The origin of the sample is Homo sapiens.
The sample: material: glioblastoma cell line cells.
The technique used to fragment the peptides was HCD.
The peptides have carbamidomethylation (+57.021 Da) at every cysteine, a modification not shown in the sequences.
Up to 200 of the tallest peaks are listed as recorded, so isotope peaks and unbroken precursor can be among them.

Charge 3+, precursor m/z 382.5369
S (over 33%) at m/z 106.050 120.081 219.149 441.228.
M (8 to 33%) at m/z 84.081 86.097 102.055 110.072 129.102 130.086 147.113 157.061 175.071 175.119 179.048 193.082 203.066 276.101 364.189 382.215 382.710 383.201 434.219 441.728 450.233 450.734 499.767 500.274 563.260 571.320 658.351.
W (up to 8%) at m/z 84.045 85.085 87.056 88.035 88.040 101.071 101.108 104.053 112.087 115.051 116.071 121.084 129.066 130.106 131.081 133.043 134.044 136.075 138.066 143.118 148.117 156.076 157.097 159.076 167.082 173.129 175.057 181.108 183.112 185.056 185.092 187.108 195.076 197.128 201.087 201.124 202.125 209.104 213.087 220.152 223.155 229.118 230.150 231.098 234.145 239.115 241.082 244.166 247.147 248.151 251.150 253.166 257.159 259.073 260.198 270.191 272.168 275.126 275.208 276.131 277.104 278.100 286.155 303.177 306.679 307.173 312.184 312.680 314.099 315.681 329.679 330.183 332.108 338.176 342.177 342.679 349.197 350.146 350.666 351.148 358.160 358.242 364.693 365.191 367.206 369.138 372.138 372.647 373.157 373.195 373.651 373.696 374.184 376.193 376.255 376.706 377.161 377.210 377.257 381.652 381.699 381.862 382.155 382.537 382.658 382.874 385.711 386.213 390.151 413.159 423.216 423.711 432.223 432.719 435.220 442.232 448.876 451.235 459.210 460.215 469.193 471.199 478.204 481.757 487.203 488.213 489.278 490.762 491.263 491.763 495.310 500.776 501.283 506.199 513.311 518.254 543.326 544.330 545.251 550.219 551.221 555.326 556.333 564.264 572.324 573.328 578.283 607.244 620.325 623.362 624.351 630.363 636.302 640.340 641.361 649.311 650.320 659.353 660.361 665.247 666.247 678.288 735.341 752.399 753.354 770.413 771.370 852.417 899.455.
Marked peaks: 120.08 is imm F, 219.15 is a2, 441.23 is y7-18(2+), 499.77 is y8(2+), 450.23 is y7(2+), 84.08 is imm K-17, 129.10 is y1-18, 441.73 is y7-18(2+) iso1, 147.11 is y1, 110.07 is imm H, 450.73 is y7(2+) iso1, 102.06 is imm E, 130.09 is y1-17, 121.08 is imm F iso1, 84.05 is imm E-18, 220.15 is a2 iso1, 247.15 is b2, 101.07 is imm Q, 770.41 is y6, 201.12 is int. VE-28, 513.31 is y4, 229.12 is int. VE, 385.71 is y6(2+), 442.23 is y7-18(2+) iso2, 382.54 is precursor(3+), 382.87 is precursor(3+) iso1, 376.71 is y6-18(2+), 899.46 is y7, 490.76 is y8-18(2+), 376.26 is y3, 451.24 is y7(2+) iso2, 491.26 is y8-18(2+) iso1, 752.40 is y6-18, 275.21 is y2, 624.35 is y5-17, 101.11 is imm K, 230.15 is int. TK, 312.18 is y5-18(2+), 148.12 is y1 iso1, 130.11 is y1-18 iso1, 312.68 is y5-17(2+), 386.21 is y6(2+) iso1, 358.16 is int. VEE, 495.31 is y4-18, 257.16 is y4(2+), 248.15 is b2 iso1, 491.76 is y8-18(2+) iso2, 377.16 is b6-17(2+), 623.36 is y5-18, 377.21 is y6-18(2+) iso1, 358.24 is y3-18, 349.20 is int. HTK-18, 367.21 is int. HTK, 202.13 is int. VE-28 iso1, 85.09 is imm K-17 iso1, 239.12 is int. HT
Peptide matches: {"FVEEQHTKK": "near certain, 99%"}
Modifications: none
Elemental formula: C51H80N14O16
Monoisotopic mass: 1144.5877 Da
Taxon: Homo sapiens